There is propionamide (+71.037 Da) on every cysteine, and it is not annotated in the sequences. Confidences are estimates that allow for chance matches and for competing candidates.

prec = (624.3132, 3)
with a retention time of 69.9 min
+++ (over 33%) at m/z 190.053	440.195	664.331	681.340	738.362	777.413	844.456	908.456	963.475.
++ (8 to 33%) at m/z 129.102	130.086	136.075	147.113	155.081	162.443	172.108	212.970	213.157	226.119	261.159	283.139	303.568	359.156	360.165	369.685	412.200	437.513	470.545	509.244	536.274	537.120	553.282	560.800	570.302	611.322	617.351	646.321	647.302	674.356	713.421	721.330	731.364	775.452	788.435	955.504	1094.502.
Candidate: (ac)-M(ox)LHLQGPQMLQM(ox)LEK
Reliability: 0.99
Calculated monoisotopic mass: 1869.9151 Da; Intensity explained: 73%; Cleavages seen: 10 of 14; Precursor neutral mass: 1869.918 Da; Order taken from the database: L2-H3, P7-Q8, M12-E14
Ions assigned:
| m/z | ion |
|---|---|
| 129.102 | y1-H2O |
| 130.086 | y1-NH3 |
| 147.113 | y1 |
| 155.081 | internal GP |
| 190.053 | b1 |
| 226.119 | internal PQ |
| 283.139 | internal QGP |
| 369.685 | b6^2 |
| 412.200 | a3 |
| 440.195 | b3 |
| 536.274 | y4 |
| 553.282 | b4 |
| 646.321 | y5-H2O |
| 647.302 | y5-NH3 |
| 664.331 | y5 |
| 681.340 | b5 |
| 713.421 | y6-CH4SO |
| 721.330 | b6-NH3 |
| 738.362 | b6 |
| 777.413 | y6 |
| 844.456 | y7-CH4SO |
| 908.456 | y7 |
| 963.475 | b8 |
| 1094.502 | b9 |

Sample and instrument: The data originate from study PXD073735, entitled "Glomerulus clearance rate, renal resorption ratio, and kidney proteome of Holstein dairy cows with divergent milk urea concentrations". Species of origin: Bos taurus. Conditions of this sample: strain: German Holstein; material: kidney cortex and medulla; medium: total mixed ration, 15% crude protein. The sample was digested using trypsin. Acquisition was done on Q Exactive HF.